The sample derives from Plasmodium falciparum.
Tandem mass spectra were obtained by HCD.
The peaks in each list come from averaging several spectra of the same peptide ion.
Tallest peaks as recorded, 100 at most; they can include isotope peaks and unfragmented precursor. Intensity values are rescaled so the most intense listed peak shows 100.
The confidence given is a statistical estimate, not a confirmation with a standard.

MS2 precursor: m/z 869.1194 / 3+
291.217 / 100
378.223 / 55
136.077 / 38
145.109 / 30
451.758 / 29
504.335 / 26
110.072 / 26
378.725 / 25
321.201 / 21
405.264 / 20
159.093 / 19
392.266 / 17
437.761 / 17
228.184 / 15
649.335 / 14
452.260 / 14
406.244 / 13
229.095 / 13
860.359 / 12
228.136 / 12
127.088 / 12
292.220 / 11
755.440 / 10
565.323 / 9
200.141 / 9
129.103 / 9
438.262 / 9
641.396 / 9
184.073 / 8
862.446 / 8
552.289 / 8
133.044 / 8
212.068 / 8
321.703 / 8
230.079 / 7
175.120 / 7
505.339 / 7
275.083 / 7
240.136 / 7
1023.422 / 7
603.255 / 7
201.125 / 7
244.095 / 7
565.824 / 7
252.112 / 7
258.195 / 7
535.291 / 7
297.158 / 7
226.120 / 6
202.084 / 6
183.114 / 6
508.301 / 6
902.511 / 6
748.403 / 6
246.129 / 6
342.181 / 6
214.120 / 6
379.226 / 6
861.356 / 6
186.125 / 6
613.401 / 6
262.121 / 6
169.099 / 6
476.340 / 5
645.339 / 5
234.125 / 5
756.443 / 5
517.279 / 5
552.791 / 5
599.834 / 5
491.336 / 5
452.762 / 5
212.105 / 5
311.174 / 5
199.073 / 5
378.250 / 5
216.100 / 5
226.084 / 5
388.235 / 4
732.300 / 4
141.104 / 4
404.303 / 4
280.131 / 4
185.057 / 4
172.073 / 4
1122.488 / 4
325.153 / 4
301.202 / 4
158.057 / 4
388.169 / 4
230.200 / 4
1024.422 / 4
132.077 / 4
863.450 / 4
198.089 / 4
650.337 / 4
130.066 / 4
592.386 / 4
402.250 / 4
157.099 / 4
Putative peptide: [+144.1021]-IFVHNFINC[+57.0215]INNINVNEDK[+144.1021]
Probability: 0.99
Mods: an iTRAQ 4-plex tag on the N-terminus, carbamidomethylation on C9 and an iTRAQ 4-plex tag on K19
Matched intensity: 64%
Order not fixed by the main ion series: I10-I13
Fragment assignments: 291.217 (y1), 378.223 (b5++), 145.109 (intact tag), 451.758 (b6++), 504.335 (b3), 110.072 (imm(H)), 378.725 (b5++ isotope), 321.201 (b4++), 405.264 (b2), 649.335 (y4), 452.260 (b6++ isotope), 406.244 (y2), 229.095 (internal-NN), 228.136 (internal-IN), 292.220 (y1 isotope), 755.440 (b5), 565.323 (b8++), 200.141 (internal-IN-CO), 641.396 (b4), 862.446 (y6), 133.044 (imm(C(cam))), 321.703 (b4++ isotope), 505.339 (b3 isotope), 275.083 (internal-NC[+57.0215]), 244.095 (internal-NE), 565.824 (b8++ isotope), 252.112 (internal-HN), 258.195 (b1), 535.291 (y3), 508.301 (b7++), 902.511 (b6), 748.403 (y5), 342.181 (internal-INN), 214.120 (internal-NV), 379.226 (b5++ 2nd isotope), 186.125 (internal-NV-CO), 613.401 (a4), 262.121 (internal-NF), 476.340 (a3), 645.339 (b9++), 234.125 (internal-NF-CO), 756.443 (b5 isotope), 517.279 (y3-H2O), 452.762 (b6++ 2nd isotope), 216.100 (internal-NE-CO), 226.084 (internal-NE-H2O), 388.235 (y2-H2O), 388.169 (internal-INC[+57.0215]), 230.200 (a1), 863.450 (y6 isotope), 650.337 (y4 isotope)